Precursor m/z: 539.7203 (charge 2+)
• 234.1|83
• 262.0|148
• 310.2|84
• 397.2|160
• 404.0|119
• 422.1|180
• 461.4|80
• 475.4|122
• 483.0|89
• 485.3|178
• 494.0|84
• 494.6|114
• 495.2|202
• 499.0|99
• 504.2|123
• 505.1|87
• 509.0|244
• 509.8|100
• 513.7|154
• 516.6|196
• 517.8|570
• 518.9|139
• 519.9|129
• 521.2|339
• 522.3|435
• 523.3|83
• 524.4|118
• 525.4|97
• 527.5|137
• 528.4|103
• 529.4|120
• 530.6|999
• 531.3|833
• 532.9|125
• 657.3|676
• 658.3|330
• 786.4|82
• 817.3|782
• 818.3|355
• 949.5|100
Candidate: C[+57.0215]TC[+57.0215]PYSYK, 99%
Modifications: carbamidomethylation on C1 and carbamidomethylation on C3 | Molecular formula: C46H67N11O15S2 | Monoisotopic mass: 1077.4260 Da | Bonds covered: 4 of 7 | Protein's organism: Mus musculus | Measured neutral mass: 1077.426 Da | Residues whose order the peaks leave open: C1-T2, P4-Y5, Y7-K8
Peak annotations: 310.2 = y2 | 397.2 = y3 | 657.3 = y5 | 817.3 = y6 | 262.0 = b2 | 422.1 = b3 | 404.0 = b3-H2O | 234.1 = a2 | 530.6 = p-H2O++ | 658.3 = y5 iso1 | 818.3 = y6 iso1

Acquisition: Sample: Mus musculus. Experimental condition: material: pulmonary artery smooth muscle cells; genotype: BMPR2 mutant, PERK conditional knockout; treatment: hypoxia. The proteins underwent trypsin digestion. The instrument was Orbitrap Fusion ETD. Fragment tolerance: 0.5 m/z.